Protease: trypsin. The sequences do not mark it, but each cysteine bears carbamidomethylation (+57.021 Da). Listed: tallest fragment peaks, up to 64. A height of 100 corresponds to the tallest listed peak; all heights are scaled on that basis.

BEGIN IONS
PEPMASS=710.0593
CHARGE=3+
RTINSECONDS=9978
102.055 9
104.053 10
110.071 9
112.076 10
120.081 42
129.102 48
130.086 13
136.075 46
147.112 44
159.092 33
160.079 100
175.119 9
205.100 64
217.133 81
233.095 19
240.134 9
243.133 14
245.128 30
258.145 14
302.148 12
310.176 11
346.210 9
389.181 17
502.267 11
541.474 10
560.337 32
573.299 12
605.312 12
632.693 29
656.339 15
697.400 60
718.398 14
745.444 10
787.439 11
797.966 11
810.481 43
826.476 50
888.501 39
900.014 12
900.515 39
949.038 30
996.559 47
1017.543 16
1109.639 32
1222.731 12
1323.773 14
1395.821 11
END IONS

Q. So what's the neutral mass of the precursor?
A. M = (m/z − 1.00728) × 3 = 2127.156 Da.

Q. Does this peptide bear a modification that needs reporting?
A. Modifications to report: none.

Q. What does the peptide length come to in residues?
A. Its length is 19 residues.

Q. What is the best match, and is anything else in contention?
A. MTPFGSLATLLWLHTLAQK - firm, 99%

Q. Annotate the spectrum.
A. 217.133: internal-PF-CO, 205.100: a2, 697.400: y6, 826.476: y15++, 129.102: y1-H2O, 996.559: y8, 147.112: y1, 810.481: y7, 120.081: imm F, 159.092: imm W, 1109.639: y9, 560.337: y5, 245.128: internal-PF, 632.693: y17+++, 233.095: b2, 389.181: internal-PFGS, 1323.773: y11, 258.145: y2-NH3, 130.086: y1-NH3, 900.014: y16++, 1222.731: y10, 573.299: internal-PFGSLA, 302.148: a3, 797.966: y14++, 502.267: internal-PFGSL, 745.444: y13-H2O++, 104.053: imm M, 346.210: y3, 110.071: imm H